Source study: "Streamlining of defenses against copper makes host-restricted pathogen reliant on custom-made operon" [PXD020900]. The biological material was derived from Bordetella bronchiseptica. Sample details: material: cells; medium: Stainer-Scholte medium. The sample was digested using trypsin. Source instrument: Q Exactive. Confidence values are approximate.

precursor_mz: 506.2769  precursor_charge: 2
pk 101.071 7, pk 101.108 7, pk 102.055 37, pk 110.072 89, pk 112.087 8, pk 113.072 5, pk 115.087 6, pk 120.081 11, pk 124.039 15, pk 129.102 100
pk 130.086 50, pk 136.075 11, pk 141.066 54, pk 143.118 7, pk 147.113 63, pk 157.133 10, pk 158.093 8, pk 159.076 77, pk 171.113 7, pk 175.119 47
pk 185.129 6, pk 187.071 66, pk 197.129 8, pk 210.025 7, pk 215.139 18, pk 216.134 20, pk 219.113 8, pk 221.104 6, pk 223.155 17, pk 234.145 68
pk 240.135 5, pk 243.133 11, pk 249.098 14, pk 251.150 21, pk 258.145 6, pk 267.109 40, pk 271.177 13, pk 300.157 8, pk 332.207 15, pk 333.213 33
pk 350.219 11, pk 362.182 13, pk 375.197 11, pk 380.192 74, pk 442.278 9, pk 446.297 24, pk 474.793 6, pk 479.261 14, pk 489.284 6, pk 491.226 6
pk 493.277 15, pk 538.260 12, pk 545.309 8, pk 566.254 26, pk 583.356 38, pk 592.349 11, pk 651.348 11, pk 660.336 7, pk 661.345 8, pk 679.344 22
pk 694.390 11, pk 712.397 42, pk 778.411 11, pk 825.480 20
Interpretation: GEIEHIVSK
Est. probability: 0.99
PTMs: none
Calculated monoisotopic mass: 1010.5397 Da
Precursor mass error: -0.4 ppm
Intensity explained: 76%
Protein: ATP-dependent Clp protease ATP-binding subunit ClpA (clpA, A0ABR4RFD2)
Protein positions: 439-447
Organism: Bordetella bronchiseptica
Observed mass: 1010.539 Da
Peak identities: 147.113 = y1 | 234.145 = y2 | 333.213 = y3 | 446.297 = y4 | 583.356 = y5 | 712.397 = y6 | 825.480 = y7 | 187.071 = b2 | 300.157 = b3 | 566.254 = b5 | 679.344 = b6 | 778.411 = b7 | 129.102 = y1-H2O | 130.086 = y1-NH3 | 216.134 = y2-H2O | 215.139 = y4-NH3++ | 694.390 = y6-H2O | 159.076 = a2 | 538.260 = a5 | 651.348 = a6 | 223.155 = HI-CO internal | 243.133 = EI internal | 249.098 = EH-H2O internal | 251.150 = HI internal | 267.109 = EH internal | 350.219 = HIV internal | 362.182 = IEH-H2O internal | 380.192 = IEH internal | 479.261 = EHIV internal | 493.277 = IEHI internal | 101.108 = Imm-K | 102.055 = Imm-E | 110.072 = Imm-H